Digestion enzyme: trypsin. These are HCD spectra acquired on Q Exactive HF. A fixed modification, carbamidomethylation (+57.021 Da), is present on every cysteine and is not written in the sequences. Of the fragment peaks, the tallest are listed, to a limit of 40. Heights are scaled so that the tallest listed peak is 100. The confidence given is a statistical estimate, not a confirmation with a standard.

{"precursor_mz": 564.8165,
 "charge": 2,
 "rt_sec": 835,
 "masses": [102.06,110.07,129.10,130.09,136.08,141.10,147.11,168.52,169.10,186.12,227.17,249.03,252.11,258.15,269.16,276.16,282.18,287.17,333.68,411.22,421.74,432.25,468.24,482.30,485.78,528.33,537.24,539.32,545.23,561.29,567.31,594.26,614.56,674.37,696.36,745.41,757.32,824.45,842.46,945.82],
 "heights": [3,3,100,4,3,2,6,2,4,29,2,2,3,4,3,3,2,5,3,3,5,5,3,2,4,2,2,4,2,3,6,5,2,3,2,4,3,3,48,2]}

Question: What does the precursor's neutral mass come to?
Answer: Using (m/z − 1.00728) × 2, the mass is 1127.618 Da.

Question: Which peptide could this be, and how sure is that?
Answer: TGKPALEGVEK [very high]

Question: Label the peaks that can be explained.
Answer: 102.06 imm(E), 129.10 y_1-H2O, 130.09 y_1-NH3, 147.11 y_1, 258.15 y_2-H2O, 269.16 b_3-H2O, 276.16 y_2, 282.18 internal PAL, 287.17 b_3, 411.22 internal PALE, 421.74 y_8++, 432.25 y_4, 468.24 internal PALEG, 485.78 y_9++, 561.29 y_5, 567.31 internal PALEGV, 674.37 y_6, 745.41 y_7, 824.45 y_8-H2O, 842.46 y_8

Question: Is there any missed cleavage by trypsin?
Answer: The peptide contains none.

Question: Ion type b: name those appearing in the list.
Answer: b3.

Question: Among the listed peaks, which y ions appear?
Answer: y1, y2, y4, y5, y6, y7, y8 and y9.